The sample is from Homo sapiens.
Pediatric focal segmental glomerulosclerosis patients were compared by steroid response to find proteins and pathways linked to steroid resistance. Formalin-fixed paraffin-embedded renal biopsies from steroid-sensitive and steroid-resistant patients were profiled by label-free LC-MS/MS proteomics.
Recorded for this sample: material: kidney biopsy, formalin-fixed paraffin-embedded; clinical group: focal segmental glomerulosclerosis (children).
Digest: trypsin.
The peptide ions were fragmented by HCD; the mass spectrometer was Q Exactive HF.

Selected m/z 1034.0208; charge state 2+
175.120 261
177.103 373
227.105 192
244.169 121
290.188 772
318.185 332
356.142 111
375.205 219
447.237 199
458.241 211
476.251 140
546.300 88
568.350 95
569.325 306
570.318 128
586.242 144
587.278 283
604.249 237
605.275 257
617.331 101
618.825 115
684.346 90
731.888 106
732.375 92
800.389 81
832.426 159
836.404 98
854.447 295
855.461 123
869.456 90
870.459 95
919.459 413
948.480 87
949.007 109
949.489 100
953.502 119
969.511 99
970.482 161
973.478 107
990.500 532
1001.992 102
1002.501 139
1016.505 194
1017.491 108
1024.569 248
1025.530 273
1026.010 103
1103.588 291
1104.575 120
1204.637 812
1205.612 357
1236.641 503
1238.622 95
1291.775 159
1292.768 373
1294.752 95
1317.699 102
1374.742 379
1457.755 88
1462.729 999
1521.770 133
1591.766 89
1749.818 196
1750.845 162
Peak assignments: y1 +R = 175.120, y5 = 569.325, y6 +D = 684.346, y8 +GL = 854.447, y9 +V = 953.502, y10 +A = 1024.569, y12 +PD = 1236.641, y12^2 = 618.825, y14 +PE = 1462.729, y15 +E = 1591.766, y17 +GT = 1749.818, b2 +[Carbamidomethyl]-FL = 318.185, b3 +G = 375.205, b4 +T = 476.251, b4-H2O = 458.241, b5-H2O = 587.278, a1 = 177.103, a2 = 290.188, int EP = 227.105
Potential peptides:
1) [Carbamidomethyl]-FLGTEPEPDAVGLDSGHIR (0.70)